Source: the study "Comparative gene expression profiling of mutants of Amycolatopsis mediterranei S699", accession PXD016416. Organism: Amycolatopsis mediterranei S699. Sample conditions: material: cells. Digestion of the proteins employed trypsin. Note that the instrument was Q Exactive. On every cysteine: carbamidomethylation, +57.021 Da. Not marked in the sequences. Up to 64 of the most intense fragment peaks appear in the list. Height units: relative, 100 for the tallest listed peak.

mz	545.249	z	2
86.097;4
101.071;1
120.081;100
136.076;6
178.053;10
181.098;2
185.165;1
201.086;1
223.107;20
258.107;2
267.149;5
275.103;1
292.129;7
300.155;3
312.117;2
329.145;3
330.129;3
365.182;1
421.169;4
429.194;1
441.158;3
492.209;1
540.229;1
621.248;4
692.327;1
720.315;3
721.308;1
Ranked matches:
- YQEAEVFFG (confidence 99%)
Modified residues: none
Molecular formula: C52H68N10O16
Bond coverage: 6 of 8
Species: Amycolatopsis mediterranei
Observed mass: 1088.483 Da
Identified fragments:
101.071 immonium Q
120.081 immonium F
136.076 immonium Y
201.086 EA internal
223.107 y2
258.107 QE internal
275.103 b2-NH3
292.129 b2
300.155 AEV internal
312.117 EAE-H2O internal
329.145 QEA internal
330.129 EAE internal
421.169 b3
429.194 EAEV internal
492.209 b4
621.248 b5
692.327 a6
720.315 b6